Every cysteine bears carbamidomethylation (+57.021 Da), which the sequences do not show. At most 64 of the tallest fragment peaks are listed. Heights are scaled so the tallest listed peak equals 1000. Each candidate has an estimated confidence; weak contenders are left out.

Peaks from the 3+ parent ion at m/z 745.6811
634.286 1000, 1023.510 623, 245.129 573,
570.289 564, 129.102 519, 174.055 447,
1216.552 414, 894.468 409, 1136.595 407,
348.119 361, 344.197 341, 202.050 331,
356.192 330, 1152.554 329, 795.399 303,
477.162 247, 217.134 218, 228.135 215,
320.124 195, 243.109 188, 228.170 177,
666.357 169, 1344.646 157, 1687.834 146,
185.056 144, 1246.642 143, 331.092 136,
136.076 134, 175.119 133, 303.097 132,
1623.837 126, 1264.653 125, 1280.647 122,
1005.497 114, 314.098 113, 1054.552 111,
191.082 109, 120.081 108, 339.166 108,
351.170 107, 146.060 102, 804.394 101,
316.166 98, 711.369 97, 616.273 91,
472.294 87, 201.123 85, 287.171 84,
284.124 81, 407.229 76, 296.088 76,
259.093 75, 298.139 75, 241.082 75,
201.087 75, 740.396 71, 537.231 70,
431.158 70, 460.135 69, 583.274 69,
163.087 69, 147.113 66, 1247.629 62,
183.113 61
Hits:
1) W[Dioxidation]EEAPFVKPEADGLPGEM[Oxidation]GK | 0.90
Molecular formula: C99H147N23O34S
Calculated monoisotopic mass: 2234.0202 Da
Matched intensity: 46%
Order not fixed by the main ion series: W1-E2, P5-V7, P9-D12, G13-L14, G16-E17, M18-G19
What each peak is: 634.29 y6; 570.29 y6-64; 129.10 y1-18; 1216.55 y12; 348.12 b2; 344.20 int. PFV; 1152.55 y12-64; 477.16 b3; 320.12 a2; 1344.65 y13; 1687.83 y16; 1623.84 y16-64; 1280.65 y13-64; 191.08 a1; 120.08 immonium F; 351.17 y3; 804.39 y8; 316.17 int. APF; 616.27 y6-18; 472.29 int. PFVK; 287.17 y3-64; 284.12 int. PGE; 298.14 int. EAP; 740.40 y8-64; 537.23 y5; 431.16 int. PGEM[Oxidation]; 583.27 int. PEADGL; 147.11 y1

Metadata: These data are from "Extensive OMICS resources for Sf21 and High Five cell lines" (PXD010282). Species in the dataset: Spodoptera frugiperda and Trichoplusia ni. Conditions of this sample: strain: Sf21; material: cells; extract: tryptic peptides, high pH reversed-phase prefractionated; method: MaxQuant Andromeda peak list, HCD FTMS. Proteolysis: trypsin. The peak lists were processed by MaxQuant, which moves fragments of known charge to their 1+ m/z.